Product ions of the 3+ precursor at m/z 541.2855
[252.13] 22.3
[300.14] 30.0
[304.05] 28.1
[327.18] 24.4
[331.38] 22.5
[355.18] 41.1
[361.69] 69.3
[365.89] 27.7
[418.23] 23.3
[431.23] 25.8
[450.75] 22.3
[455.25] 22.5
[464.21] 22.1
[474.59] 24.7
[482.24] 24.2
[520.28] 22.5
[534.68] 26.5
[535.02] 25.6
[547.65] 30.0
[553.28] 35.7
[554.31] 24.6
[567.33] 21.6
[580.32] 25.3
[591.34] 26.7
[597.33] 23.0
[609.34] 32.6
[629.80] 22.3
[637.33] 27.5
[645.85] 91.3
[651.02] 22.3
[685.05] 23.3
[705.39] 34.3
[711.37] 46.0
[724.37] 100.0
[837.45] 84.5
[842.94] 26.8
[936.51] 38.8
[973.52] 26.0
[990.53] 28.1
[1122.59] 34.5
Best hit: TVMPAWVIDKYGKN (99%)
PTMs: none; Calculated mass: 1620.8334 Da; Precursor error: +0.8 ppm; Bonds covered: 8 of 13; Precursor neutral mass: 1620.835 Da
Matched peaks: 609.34 y5, 724.37 y6 +D, 837.45 y7 +I, 936.51 y8 +V, 1122.59 y9 +W, 597.33 y10^2+ +A, 645.85 y11^2+ +P, 711.37 y12^2+ +M, 464.21 y4-NH3, 553.28 y9-NH3^2+, 637.33 y11-NH3^2+, 482.24 b5-H2O, 300.14 internal MPA, 355.18 internal PAW, 567.33 internal PAWVI

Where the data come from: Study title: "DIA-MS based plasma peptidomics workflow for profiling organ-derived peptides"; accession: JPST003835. The sample originates from Mus musculus. Recorded for this sample: material: kidney; extract: endogenous peptide extract. Keep in mind that nobody digested this sample with a protease before measuring it. Instrument used: timsTOF HT.